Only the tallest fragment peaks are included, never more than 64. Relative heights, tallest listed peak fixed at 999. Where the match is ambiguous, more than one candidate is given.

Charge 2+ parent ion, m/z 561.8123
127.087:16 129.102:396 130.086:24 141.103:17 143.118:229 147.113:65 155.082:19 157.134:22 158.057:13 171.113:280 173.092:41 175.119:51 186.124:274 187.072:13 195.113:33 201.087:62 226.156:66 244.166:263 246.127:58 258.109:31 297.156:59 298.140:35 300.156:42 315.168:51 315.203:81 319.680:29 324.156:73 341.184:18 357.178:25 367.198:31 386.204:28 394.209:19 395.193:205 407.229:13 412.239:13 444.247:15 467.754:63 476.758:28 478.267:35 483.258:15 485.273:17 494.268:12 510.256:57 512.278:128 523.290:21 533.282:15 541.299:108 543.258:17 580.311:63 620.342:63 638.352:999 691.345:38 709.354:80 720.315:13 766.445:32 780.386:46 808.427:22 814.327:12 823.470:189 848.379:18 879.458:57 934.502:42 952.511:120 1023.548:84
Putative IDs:
* VAEGKPPEAPK (confidence 0.99)
Molecular formula: C50H83N13O16
Bonds covered: 10 of 10
Source protein: Methionine--tRNA ligase, cytoplasmic (MARS1, P56192)
Measured neutral mass: 1121.610 Da
Identified fragments:
ion	m/z
y1	147.113
y2	244.166
y3	315.203
y4	444.247
y5	541.299
y6	638.352
y6^2+	319.680
y7	766.445
y8	823.470
y8^2+	412.239
y9	952.511
y9^2+	476.758
y10	1023.548
y10^2+	512.278
b2	171.113
b3	300.156
b4	357.178
b5	485.273
b8	808.427
b9	879.458
y1-H2O	129.102
y1-NH3	130.086
y2-H2O	226.156
y5-H2O	523.290
y6-H2O	620.342
y9-H2O	934.502
y9-H2O^2+	467.754
a2	143.118
internal AE-CO	173.092
internal GK	186.124
internal EG	187.072
internal PP	195.113
internal AE	201.087
internal AEG	258.109
internal EGK-H2O	297.156
internal PEA	298.140
internal EGK	315.168
internal PPE	324.156
internal AEGK	386.204
internal PPEA	395.193

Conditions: This sample is of Homo sapiens origin. The sample: clinical group: histologically normal; time: adult; material: monocytes; extract: basic reversed-phase peptide fractionation; method: basic reversed-phase fractionation, LTQ Orbitrap Elite; fraction: 10. Fragmentation | HCD.